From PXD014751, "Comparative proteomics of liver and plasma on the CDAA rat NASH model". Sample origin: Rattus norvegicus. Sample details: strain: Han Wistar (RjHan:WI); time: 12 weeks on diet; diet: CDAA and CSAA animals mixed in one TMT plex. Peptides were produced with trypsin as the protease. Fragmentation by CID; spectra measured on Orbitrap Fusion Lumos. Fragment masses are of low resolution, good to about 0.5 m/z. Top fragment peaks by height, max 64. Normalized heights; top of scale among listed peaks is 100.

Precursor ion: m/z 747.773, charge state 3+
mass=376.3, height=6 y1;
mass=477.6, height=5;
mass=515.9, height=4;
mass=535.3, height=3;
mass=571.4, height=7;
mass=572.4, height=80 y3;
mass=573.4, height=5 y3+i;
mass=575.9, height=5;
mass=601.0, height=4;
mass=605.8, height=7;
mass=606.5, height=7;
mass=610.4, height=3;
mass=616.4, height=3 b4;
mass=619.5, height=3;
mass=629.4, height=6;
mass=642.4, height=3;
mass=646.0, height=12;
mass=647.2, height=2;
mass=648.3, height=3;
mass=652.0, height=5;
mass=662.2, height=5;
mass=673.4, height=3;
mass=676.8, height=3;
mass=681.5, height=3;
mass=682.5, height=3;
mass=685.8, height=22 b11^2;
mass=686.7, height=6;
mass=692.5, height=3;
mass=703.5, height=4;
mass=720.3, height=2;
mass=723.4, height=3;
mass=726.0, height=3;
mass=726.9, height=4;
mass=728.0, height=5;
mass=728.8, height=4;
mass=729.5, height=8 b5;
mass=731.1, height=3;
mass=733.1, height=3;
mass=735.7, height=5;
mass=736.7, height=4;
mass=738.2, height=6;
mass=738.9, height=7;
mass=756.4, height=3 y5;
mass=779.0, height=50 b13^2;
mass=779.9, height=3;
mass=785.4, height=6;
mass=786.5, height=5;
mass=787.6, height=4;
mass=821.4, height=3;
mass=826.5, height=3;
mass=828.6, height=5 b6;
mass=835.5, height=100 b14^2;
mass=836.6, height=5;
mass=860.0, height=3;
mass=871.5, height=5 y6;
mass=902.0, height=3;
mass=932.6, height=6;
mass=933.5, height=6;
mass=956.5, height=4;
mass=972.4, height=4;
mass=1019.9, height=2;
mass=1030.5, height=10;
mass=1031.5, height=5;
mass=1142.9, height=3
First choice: [TMT6plex]-TVSVIVQDEGIDAIPVK[TMT6plex] (prob. 0.99)
Modifications: a TMT 6/10/11-plex tag on the N-terminus and a TMT 6/10/11-plex tag on K17 | Formula: C95[13C]8H175N21[15N]2O31 | Explained intensity: 55% | Cleavages seen: 8 of 16 | Taxon: Rattus norvegicus | Measured neutral mass: 2240.297 Da | Cleavage: one end was not made by the enzyme | Order not shown by the fragments: T1-V4, Q7-I11, P15-V16